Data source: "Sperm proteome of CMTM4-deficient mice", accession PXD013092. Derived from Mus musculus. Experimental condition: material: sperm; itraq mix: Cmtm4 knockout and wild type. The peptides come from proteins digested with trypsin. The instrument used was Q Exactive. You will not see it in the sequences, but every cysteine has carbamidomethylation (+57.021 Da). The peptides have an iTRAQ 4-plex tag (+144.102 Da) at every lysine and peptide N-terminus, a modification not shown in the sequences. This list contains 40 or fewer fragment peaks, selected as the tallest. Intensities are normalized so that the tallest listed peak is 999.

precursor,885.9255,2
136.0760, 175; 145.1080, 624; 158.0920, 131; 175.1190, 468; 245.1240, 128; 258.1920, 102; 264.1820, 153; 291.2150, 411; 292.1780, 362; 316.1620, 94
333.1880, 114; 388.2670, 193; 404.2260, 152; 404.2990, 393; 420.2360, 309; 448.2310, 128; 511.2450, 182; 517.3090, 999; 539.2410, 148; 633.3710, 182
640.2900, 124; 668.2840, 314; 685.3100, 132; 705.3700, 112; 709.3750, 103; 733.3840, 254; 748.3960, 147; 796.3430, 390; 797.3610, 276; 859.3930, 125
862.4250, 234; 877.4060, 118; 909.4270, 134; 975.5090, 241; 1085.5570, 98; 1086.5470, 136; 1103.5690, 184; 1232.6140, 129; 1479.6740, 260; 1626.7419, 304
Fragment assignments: y1 at 175.1190; y3 at 333.1880; y4 at 404.2260; y5 at 517.3090; y7 at 733.3840; y8 at 862.4250; y9 at 975.5090; y10 at 1103.5690; y11 at 1232.6140; y13 at 1479.6740; b1 at 292.1780; b3 at 539.2410; b4 at 668.2840; b5 at 796.3430; b6 at 909.4270; y1-NH3 at 158.0920; y2-NH3 at 245.1240; y3-NH3 at 316.1620; y10-H2O at 1085.5570; y10-NH3 at 1086.5470; a1 at 264.1820; a3 at 511.2450; a4 at 640.2900; prec-NH3++ at 877.4060; whole tag at 145.1080
Top hit: FSCEQLETDLAASR, 99%
Molecular formula: C71[13C]3H119N20[15N]O27S
Theoretical neutral mass: 1769.8376 Da
Precursor mass error: -0.7 ppm
Share of listed intensity explained: 67%
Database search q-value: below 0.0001
Protein: Golgb1 protein (Golgb1, B2RWW2)
Stretches of unproven order: S2-C3, T8-D9, A12-S13